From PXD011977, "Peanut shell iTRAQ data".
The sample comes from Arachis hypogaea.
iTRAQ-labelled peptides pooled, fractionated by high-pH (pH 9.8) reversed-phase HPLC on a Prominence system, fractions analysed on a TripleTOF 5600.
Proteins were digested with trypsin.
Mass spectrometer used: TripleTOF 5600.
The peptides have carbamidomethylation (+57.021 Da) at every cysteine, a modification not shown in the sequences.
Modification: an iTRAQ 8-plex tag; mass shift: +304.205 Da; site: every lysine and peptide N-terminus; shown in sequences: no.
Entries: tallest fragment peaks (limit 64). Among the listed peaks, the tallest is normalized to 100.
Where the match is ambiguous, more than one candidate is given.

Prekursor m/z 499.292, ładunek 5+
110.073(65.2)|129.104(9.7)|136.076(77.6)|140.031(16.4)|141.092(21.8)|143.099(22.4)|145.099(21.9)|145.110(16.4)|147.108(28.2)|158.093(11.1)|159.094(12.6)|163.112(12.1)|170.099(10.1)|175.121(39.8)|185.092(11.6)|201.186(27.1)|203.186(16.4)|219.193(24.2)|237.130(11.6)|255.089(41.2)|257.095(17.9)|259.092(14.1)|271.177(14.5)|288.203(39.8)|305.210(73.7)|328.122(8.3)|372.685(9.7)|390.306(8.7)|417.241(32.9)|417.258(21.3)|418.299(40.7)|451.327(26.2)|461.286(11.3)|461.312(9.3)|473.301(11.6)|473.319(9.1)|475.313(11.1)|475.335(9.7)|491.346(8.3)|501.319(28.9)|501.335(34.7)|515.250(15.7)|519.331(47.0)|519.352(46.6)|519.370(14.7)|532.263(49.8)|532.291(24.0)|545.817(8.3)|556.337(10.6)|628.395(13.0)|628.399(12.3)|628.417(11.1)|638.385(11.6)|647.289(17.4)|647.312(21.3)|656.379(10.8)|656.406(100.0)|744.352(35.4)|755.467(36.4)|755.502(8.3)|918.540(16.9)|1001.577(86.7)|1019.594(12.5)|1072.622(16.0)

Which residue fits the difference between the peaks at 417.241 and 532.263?
The gap is 115.022, which matches asparagine (N) with deamidation, residue mass 115.027.

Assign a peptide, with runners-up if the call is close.
LTHVYTAILKPDN(deam)ELR
Est. probability: 98%

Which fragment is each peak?
110.073: imm. H
136.076: imm. Y
158.093: y1-NH3
175.121: y1
271.177: y2-NH3
288.203: y2
372.685: y6++
390.306: a1
417.241: y3
418.299: b1
491.346: a2
501.335: b2-H2O
515.250: y4-NH3
519.352: b2
532.263: y4
545.817: b7++
628.399: a3
638.385: b3-H2O
647.289: y5
656.406: b3
744.352: y6
755.467: b4
918.540: b5
1001.577: b6-H2O
1019.594: b6
1072.622: b7-H2O

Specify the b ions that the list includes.
b1, b2, b3, b4, b5, b6 and b7.

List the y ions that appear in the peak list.
y1, y2, y3, y4, y5 and y6.